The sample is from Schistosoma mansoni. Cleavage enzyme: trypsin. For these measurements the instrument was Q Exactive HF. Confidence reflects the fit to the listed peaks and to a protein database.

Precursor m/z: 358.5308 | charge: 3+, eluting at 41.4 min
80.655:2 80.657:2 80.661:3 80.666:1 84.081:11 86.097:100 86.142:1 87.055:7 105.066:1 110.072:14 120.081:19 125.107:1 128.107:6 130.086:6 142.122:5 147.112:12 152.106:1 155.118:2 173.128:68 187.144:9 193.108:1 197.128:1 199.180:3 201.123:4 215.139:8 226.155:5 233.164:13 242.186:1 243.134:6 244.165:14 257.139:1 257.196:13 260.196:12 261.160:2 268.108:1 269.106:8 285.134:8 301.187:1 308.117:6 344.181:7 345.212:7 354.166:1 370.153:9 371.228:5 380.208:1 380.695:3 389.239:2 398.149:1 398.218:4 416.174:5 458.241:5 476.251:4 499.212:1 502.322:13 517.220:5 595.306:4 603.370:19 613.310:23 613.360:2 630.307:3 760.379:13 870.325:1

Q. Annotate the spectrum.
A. y(1) +K 147.11, y(2) +P 244.17, y(3) +T 345.21, y(4) +M 476.25, y(5) +H 613.31, y(6) +F 760.38, y(6)++ 380.70, b(2) +SI 201.12, y(1)-NH3 130.09, y(2)-H2O 226.16, y(4)-H2O 458.24, y(5)-H2O 595.31, a(2) 173.13, internal IF-CO 233.16, internal FH-CO 257.14, internal IF 261.16, internal HM 269.11, internal FH 285.13, internal HMT 370.15, internal IFH 398.22, internal FHM 416.17, internal FHMT 517.22, imm K-NH3 84.08, imm L/I 86.10, imm H 110.07, imm F 120.08

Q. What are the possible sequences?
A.
1. SIIFHMTPK (confidence 0.99)

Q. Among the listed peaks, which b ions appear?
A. b2.

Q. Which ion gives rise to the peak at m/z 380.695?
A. m/z 380.695 represents y(6)++, namely the last 6 residues (FHMTPK), charge 2+.

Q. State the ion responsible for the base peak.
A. It is imm L/I at m/z 86.097: the immonium ion of leucine or isoleucine.